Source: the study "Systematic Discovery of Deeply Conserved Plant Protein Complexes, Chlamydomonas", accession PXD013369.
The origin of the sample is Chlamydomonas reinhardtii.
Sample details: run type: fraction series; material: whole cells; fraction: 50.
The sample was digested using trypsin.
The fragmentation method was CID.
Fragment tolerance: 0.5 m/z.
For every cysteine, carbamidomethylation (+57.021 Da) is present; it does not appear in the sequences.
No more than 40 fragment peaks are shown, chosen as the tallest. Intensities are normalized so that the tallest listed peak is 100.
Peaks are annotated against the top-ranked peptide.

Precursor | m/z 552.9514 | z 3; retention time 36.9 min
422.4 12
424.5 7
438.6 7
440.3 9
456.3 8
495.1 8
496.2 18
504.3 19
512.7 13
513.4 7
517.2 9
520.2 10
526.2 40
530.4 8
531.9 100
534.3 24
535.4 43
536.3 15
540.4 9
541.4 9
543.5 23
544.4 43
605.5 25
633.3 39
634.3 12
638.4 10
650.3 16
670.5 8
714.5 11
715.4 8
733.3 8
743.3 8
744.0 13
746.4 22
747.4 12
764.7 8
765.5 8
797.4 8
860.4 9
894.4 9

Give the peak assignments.
y7^2+ 456.3, b4 or b8^2+ 504.3, y4 535.4, y4 isotope 536.3, b5 633.3, b5 isotope 634.3, y5 650.3, b6 746.4, b6 isotope 747.4, y6 797.4, b7 860.4, y7-NH3 894.4

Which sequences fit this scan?
1. ARFEELNM(ox)DLFKK (firm, 99%)

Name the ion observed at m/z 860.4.
It is b7 at m/z 860.4: the first 7 residues (ARFEELN), charge 1+.

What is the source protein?
Uncharacterized protein (CHLRE_02g080600v5, A0A2K3E0I1), residues 352 to 364 (not unique: other genes encoding it, 1).